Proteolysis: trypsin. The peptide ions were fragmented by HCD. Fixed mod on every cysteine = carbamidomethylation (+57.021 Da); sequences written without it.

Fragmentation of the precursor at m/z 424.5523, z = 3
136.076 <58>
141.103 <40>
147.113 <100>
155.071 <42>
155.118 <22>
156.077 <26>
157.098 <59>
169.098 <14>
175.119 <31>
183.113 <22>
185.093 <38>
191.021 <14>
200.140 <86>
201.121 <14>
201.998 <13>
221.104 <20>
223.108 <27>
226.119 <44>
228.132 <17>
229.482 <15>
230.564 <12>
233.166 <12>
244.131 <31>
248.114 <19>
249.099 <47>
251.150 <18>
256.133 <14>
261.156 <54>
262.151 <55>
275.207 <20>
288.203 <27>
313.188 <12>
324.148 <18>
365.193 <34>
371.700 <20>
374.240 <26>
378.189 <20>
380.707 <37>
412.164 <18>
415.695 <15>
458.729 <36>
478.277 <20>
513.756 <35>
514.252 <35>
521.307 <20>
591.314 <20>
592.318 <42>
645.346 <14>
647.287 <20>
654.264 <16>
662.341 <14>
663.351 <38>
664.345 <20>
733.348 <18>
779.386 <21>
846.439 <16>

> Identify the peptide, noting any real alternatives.
NIQHEEFLNK
How sure: confident, 99%
Also possible: nothing close

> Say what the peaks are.
147.11: y1, 261.16: y2, 374.24: y3, 521.31: y4, 779.39: y6, 458.73: y7++, 228.13: b2, 244.13: y2-NH3, 513.76: y8-H2O++, 514.25: y8-NH3++, 200.14: a2